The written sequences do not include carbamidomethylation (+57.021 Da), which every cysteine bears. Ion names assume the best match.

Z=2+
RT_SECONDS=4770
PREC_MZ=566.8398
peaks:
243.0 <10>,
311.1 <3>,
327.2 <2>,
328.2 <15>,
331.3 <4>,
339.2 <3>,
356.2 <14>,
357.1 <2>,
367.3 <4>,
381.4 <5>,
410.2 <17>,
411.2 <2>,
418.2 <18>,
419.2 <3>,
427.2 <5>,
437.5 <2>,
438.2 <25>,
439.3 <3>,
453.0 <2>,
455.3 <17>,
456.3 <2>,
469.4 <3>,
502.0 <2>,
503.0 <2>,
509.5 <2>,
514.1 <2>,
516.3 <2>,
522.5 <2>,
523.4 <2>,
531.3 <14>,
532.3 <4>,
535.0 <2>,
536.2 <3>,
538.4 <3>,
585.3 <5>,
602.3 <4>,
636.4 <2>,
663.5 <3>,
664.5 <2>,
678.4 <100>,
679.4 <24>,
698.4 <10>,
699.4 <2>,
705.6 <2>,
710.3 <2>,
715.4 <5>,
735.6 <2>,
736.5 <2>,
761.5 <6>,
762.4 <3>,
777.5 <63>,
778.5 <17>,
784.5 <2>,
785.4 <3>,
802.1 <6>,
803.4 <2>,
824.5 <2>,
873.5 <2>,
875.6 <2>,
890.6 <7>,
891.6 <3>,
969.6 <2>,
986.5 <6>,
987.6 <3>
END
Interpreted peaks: 331.3 = y(3), 418.2 = y(4), 531.3 = y(5), 678.4 = y(6), 777.5 = y(7), 890.6 = y(8), 243.0 = b(3), 356.2 = b(4), 455.3 = b(5), 602.3 = b(6), 715.4 = b(7), 986.5 = b(10), 339.2 = b(4)-NH3, 438.2 = b(5)-NH3, 585.3 = b(6)-NH3, 698.4 = b(7)-NH3, 784.5 = b(8)-H2O, 785.4 = b(8)-NH3, 969.6 = b(10)-NH3, 328.2 = a(4), 427.2 = a(5), 357.1 = b(4) 13C, 419.2 = y(4) 13C, 439.3 = b(5)-NH3 13C, 456.3 = b(5) 13C, 532.3 = y(5) 13C, 679.4 = y(6) 13C, 699.4 = b(7)-NH3 13C, 778.5 = y(7) 13C, 891.6 = y(8) 13C
Peptide call: AGNLVFISAIK
Reliability: 99%
Mods: none; Intensity explained: 80%; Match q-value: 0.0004; Protein: DNA topoisomerase (ATP-hydrolyzing) (gyrA, Q600B1); Protein positions: 784-794; Taxon: Mesomycoplasma hyopneumoniae; Neutral mass: 1131.665 Da; Order not shown by the fragments: A1-N3, A9-I10

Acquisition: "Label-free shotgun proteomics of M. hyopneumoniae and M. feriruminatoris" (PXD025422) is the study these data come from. Organisms in this study: Mesomycoplasma hyopneumoniae 232 and Mycoplasma feriruminatoris. Conditions of this sample: strain: 232; material: cells; medium: Hayflick medium without glucose with 0.5% sodium pyruvate; time: 48 h growth. Proteins were digested with trypsin. The mass spectrometer used was LTQ Orbitrap Velos, with CID as the fragmentation method. Expect fragment mass errors of up to 0.5 m/z.